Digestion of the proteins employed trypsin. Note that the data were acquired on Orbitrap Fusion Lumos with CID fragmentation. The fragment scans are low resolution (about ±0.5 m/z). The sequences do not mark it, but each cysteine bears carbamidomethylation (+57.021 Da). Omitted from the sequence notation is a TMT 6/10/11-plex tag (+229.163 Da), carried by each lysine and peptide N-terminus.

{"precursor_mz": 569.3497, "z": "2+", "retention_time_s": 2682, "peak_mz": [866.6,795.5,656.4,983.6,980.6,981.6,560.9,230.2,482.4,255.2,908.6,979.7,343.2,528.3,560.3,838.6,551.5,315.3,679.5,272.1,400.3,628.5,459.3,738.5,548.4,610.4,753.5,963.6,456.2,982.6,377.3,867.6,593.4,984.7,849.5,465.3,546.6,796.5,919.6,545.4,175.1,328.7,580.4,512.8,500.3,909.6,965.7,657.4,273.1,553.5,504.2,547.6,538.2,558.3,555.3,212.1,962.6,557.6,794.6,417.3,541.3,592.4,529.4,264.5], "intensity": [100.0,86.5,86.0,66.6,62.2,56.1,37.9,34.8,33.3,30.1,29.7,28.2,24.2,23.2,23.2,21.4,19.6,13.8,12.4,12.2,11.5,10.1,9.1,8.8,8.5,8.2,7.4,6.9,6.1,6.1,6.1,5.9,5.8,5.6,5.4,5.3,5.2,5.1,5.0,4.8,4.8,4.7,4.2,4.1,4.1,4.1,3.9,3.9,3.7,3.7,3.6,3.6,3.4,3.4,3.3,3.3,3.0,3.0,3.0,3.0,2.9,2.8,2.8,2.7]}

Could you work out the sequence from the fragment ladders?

Converting the precursor at m/z 569.3497 (2+) to neutral mass gives 1136.685 Da.

We read the y series from the C-terminus, starting from water plus a proton (19.018):
y1 175.1: +156.1 = R
y2 272.1: +97.0 = P
y4 482.4: +210.3 = maybe L/I + P; order not shown
y5 610.4: +128.0 = Q
y6 738.5: +128.1 = Q
y7 795.5: +57.0 = G
From the end of the y ladder to the whole peptide (MH+): 342.2 = L/I with the terminal +229.16

Stepping through the b ions from the N-terminus, beginning from a proton (1.007):
b1 343.2: +342.2 = L/I with the terminal +229.16
b2 400.3: +57.1 = G
b3 528.3: +128.0 = Q
b4 656.4: +128.1 = Q
b5 753.5: +97.1 = P
b6 866.6: +113.1 = L/I
b7 963.6: +97.0 = P
Step from the last b ion to MH+ less water: 156.1 = R

We match the spectrum to LGQQPLPR, calculated mass 1136.687 Da. The mass differences alone cannot distinguish L from I.

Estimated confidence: firm, 99%
Identified fragments: 175.1 -> y_1; 255.2 -> y_2-NH3; 272.1 -> y_2; 315.3 -> a_1; 343.2 -> b_1; 400.3 -> b_2; 465.3 -> y_4-NH3; 482.4 -> y_4; 500.3 -> a_3; 528.3 -> b_3; 529.4 -> b_3 iso1; 560.3 -> precursor-H2O++; 593.4 -> y_5-NH3; 610.4 -> y_5; 628.5 -> a_4; 656.4 -> b_4; 657.4 -> b_4 iso1; 738.5 -> y_6; 753.5 -> b_5; 795.5 -> y_7; 796.5 -> y_7 iso1; 838.6 -> a_6; 849.5 -> b_6-NH3; 866.6 -> b_6; 867.6 -> b_6 iso1; 963.6 -> b_7